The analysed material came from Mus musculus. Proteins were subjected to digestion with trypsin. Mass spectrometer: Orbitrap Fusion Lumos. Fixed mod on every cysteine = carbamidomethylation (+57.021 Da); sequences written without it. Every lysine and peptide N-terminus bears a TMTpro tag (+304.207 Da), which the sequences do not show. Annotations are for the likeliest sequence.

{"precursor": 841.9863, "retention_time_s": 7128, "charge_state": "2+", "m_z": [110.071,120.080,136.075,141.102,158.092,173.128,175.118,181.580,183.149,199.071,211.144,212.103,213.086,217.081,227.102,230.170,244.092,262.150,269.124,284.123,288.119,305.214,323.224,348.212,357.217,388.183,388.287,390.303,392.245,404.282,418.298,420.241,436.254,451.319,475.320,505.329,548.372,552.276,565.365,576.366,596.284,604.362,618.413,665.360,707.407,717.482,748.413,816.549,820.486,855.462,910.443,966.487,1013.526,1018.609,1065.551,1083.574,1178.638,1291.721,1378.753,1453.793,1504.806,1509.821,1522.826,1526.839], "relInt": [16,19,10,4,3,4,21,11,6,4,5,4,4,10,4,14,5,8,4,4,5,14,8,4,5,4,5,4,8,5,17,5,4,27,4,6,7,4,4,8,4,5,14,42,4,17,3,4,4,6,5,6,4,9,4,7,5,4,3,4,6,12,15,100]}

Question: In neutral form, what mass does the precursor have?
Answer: First m/z − 1.00728, then × 2: 1681.958 Da.

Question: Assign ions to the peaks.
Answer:
m/z 665.360: y5
m/z 175.118: y1
m/z 120.080: immonium F
m/z 717.482: b4
m/z 305.214: cleaved tag
m/z 618.413: b3
m/z 1018.609: b7
m/z 392.245: b1
m/z 505.329: b2
m/z 966.487: y8
m/z 1178.638: y10
m/z 816.549: b5
m/z 388.183: y3-NH3
m/z 1291.721: y11
m/z 1065.551: y9
m/z 552.276: y4
m/z 158.092: y1-NH3

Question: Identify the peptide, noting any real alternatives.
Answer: SLLVVSDLFTER - very strong